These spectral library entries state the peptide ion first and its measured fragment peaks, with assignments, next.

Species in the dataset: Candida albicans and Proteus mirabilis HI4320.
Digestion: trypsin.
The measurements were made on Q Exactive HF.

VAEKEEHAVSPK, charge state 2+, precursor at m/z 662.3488
129.103(94) = y1-H2O
130.087(15) = y1-NH3
136.062(30)
143.118(40) = a2
147.113(31) = y1
150.055(5)
152.057(20)
157.098(9) = internal SP-CO
171.113(42) = b2
173.093(5) = internal AE-CO
185.093(10) = internal SP
201.087(7) = internal AE
209.104(6) = internal HA
216.023(5)
226.156(25) = y2-H2O
240.135(36) = internal EK-H2O
244.166(100) = y2
258.087(5)
258.145(7) = internal EK
267.109(6) = internal EH
300.156(5) = b3
308.172(6) = internal HAV
313.188(5) = y3-H2O
329.185(5)
331.198(66) = y3
338.148(5) = internal EHA
387.189(6) = internal EKE
395.207(6) = internal HAVS
396.154(7) = internal EEH
412.199(6) = b7++
430.266(9) = y4
437.218(6)
440.211(4) = y8-NH3++
449.179(5)
467.192(16) = internal EEHA
501.305(20) = y5
512.777(6) = y9++
524.247(6) = internal KEEH
539.285(10) = b5-H2O
557.294(6) = b5
566.255(10)
595.284(8)
612.816(5) = y11++
635.279(6)
638.362(17) = y6
653.293(9)
694.353(6)
724.325(9)
767.407(17) = y7
781.387(6)
795.377(6)
805.382(6) = b7-H2O
823.391(14) = b7
866.438(5) = a8
878.439(7) = y8-H2O
894.428(17) = b8
896.445(31) = y8
965.513(6)
981.481(6)
993.499(10) = b9
1024.540(14) = y9
1062.506(6)
1080.524(8) = b10
1153.586(7) = y10
Match confidence: confident

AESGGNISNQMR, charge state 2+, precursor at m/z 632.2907
127.050(2) = internal SG-H2O
129.102(6)
145.061(9) = internal SG
155.082(17)
157.134(2)
158.093(5) = y1-NH3
172.071(4) = internal GN
173.092(57) = a2
175.119(21) = y1
181.061(3)
184.073(4) = internal SN-H2O
199.072(5)
200.140(3) = internal NI-CO
201.087(35) = b2
202.082(8) = internal SN
228.135(2) = internal NI
229.094(7) = internal GGN
240.135(2)
243.108(2) = internal NQ
256.092(2)
270.109(3) = b3-H2O
271.104(6)
288.121(4) = b3
289.133(5) = y2-NH3
297.156(3)
298.115(2)
299.099(3)
306.159(12) = y2
313.114(4)
316.125(13) = internal SGGN
330.140(5) = internal SNQ
382.135(2)
384.190(6)
399.182(3)
400.162(2)
401.216(4)
412.184(5)
417.192(4) = y3-NH3
427.160(3)
429.212(4) = internal NISN
434.219(8) = y3
471.185(2)
481.169(3)
498.197(2) = b6-H2O
499.181(3) = b6-NH3
514.212(2)
531.237(6) = y4-NH3
548.262(21) = y4
618.268(6) = y5-NH3
635.293(100) = y5
645.277(3)
730.366(3) = y6-H2O
731.354(2) = y6-NH3
748.377(26) = y6
758.359(4)
845.388(3) = y7-NH3
862.420(13) = y7
902.415(3) = y8-NH3
919.443(14) = y8
959.434(4) = y9-NH3
976.463(22) = y9
1045.481(3) = y10-H2O
1046.475(5) = y10-NH3
1063.496(37) = y10
Match confidence: confident

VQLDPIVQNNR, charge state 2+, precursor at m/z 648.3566
120.081(3)
129.102(4)
130.087(2)
136.076(7)
147.113(4)
152.071(2)
157.134(4)
158.093(3) = y1-NH3
159.093(2)
171.149(3)
175.119(12) = y1
183.113(2)
183.150(10) = internal PI-CO
187.144(3)
194.081(9)
197.128(4)
200.140(5) = a2
211.108(19) = b2-NH3
211.143(6) = internal PI
212.106(3)
214.155(3) = internal QL-CO
225.124(3)
226.119(7)
228.134(48) = b2
242.150(3) = internal QL
245.128(4)
257.162(2)
276.166(3)
285.156(2)
309.156(6)
310.116(3)
310.214(4) = internal PIV
326.172(3) = internal LDP
339.168(7)
340.156(2)
341.219(3) = b3
357.179(4) = internal QLD
386.179(2) = y3-NH3
403.205(5) = y3
413.175(2)
447.231(7)
514.239(3) = y4-NH3
531.265(11) = y4
577.276(3)
613.306(2) = y5-NH3
617.337(3)
625.277(3)
630.334(16) = y5
641.270(5)
674.357(9)
696.374(3)
708.315(6)
731.380(34)
743.419(5) = y6
772.312(11)
823.443(8) = y7-NH3
840.469(100) = y7
844.468(5)
845.460(2)
864.407(5)
938.471(2) = y8-NH3
945.513(4)
955.499(14) = y8
1068.579(14) = y9
Match confidence: confident

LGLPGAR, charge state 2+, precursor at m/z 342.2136
120.081(61)
127.088(14)
129.103(37)
130.086(34)
136.076(12)
143.118(24) = a2
147.113(31)
155.082(46)
171.113(28) = b2
175.119(38) = y1
182.789(10)
186.124(13)
197.220(10)
204.134(44)
226.120(13) = internal PGA
231.114(13)
235.910(11)
264.051(12)
268.167(20) = internal GLP
270.182(25)
303.178(24) = y3
317.218(17)
383.209(22) = y4-NH3
400.230(100) = y4
570.338(22) = y6
Match confidence: probable